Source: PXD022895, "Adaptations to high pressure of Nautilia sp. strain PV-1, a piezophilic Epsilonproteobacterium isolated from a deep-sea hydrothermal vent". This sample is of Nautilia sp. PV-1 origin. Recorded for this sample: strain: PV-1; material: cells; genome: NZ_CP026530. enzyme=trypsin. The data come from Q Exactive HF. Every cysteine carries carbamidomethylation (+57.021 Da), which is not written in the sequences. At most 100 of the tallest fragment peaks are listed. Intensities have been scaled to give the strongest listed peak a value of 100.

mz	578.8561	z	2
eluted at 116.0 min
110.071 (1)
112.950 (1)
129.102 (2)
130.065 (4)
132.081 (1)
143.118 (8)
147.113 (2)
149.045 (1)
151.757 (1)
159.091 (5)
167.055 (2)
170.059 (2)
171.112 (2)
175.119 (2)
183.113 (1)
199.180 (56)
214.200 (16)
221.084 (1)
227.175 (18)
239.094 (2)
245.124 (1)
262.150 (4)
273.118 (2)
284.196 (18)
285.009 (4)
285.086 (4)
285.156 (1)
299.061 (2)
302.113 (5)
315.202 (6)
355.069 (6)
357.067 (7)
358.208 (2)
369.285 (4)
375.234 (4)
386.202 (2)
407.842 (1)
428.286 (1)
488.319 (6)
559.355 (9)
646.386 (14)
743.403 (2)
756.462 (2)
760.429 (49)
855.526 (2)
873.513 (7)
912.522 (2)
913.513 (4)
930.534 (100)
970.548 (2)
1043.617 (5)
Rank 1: LIGINSAIISR
Conf.: 99%
PTMs: none; Elemental formula: C51H93N15O15; Monoisotopic mass: 1155.6976 Da; Mass error: +0.1 ppm; Explained intensity: 79%; Bonds covered: 10 of 10; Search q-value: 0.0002
What each peak is: int IG-CO at 143.118, int IG at 171.112, y1 at 175.119, a2 at 199.180, b2 at 227.175, y2-NH3 at 245.124, y2 at 262.150, int NSA at 273.118, b3 at 284.196, int GIN at 285.156, y3-NH3 at 358.208, y3 at 375.234, int INSA at 386.202, y4 at 488.319, y5 at 559.355, y6 at 646.386, y7-NH3 at 743.403, y7 at 760.429, y8 at 873.513, y9-H2O at 912.522, y9-NH3 at 913.513, y9 at 930.534, y10 at 1043.617